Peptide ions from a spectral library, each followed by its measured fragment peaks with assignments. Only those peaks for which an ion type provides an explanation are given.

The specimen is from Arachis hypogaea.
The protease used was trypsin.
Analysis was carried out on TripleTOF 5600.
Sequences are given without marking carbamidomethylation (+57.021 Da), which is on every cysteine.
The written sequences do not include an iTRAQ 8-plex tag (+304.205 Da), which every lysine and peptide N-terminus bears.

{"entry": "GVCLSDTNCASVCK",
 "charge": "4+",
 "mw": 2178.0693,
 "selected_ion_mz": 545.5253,
 "ms2": [[133.042, 45, "immonium C(cam)"], [362.231, 100, "b1"], [433.305, 35, "a2"], [451.319, 30, "y1"], [461.301, 80, "b2"], [593.341, 14, "a3"], [611.349, 5, "y2"], [621.335, 4, "b3"], [710.410, 6, "y3"], [734.426, 8, "b4"], [797.450, 13, "y4"], [821.440, 3, "b5"], [868.491, 6, "y5"], [936.482, 6, "b6"], [1133.564, 4, "b8-H2O"]]}
Assignment confidence: 99%

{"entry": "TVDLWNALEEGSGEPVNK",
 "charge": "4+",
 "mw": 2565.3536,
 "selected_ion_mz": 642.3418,
 "ms2": [[406.254, 13, "b1"], [451.315, 24, "y1"], [487.309, 4, "b2-H2O"], [505.328, 13, "b2"], [548.330, 6, "y2-NH3"], [565.361, 48, "y2"], [602.356, 4, "b3-H2O"], [620.357, 100, "b3"], [664.425, 15, "y3"], [733.444, 81, "b4"], [761.486, 33, "y4"], [891.528, 4, "a5"], [919.516, 17, "b5"], [1033.570, 15, "b6"], [1104.598, 15, "b7"]]}
Assignment confidence: 99%